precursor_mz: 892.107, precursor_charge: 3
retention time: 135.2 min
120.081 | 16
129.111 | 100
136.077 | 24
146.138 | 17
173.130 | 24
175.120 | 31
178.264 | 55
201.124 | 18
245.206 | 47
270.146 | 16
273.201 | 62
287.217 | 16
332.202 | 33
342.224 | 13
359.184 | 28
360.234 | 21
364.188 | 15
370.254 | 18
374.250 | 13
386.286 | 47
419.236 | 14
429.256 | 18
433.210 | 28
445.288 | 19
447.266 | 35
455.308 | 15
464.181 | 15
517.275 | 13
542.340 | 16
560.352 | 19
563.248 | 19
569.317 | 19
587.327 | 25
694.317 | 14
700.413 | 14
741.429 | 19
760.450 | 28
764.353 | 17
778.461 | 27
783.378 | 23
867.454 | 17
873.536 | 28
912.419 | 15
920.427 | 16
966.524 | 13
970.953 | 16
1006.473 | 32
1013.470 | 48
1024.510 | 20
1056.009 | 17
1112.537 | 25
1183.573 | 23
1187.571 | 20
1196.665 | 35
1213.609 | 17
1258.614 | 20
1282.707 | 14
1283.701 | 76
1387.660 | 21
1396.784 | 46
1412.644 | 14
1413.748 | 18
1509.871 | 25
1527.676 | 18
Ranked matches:
- SLSYLVATAQLDNDAVTEHENEVR - 99%
Elemental formula: C113H180N32O43
Bond coverage: 14 of 23
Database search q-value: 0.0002
Protein match: Maltokinase (RHE_PF00276, Q2JZ20)
Protein positions: 988-1011
Species: Rhizobium etli
What each peak is:
| m/z | ion |
|---|---|
| 136.077 | imm(Y) |
| 173.130 | a2+ |
| 175.120 | y1+ |
| 201.124 | b2+ |
| 270.146 | b3-H2O+ |
| 364.188 | internal LSY |
| 433.210 | b4-H2O+ |
| 517.275 | y4+ |
| 783.378 | y6+ |
| 912.419 | y7+ |
| 920.427 | y16++ |
| 970.953 | y17++ |
| 1006.473 | y18++ |
| 1013.470 | y8+ |
| 1056.009 | y19++ |
| 1112.537 | y9+ |
| 1183.573 | y10+ |
| 1412.644 | y12+ |
| 1527.676 | y13+ |

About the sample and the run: The sample derives from Rhizobium etli CFN 42. Experimental condition: strain: CFN42; material: bacteroids from root nodules; setting: symbiosis with Phaseolus vulgaris; time: 18 days post-inoculation. Protease for the digest: trypsin. Instrument used: LTQ. Fragmentation used: HCD.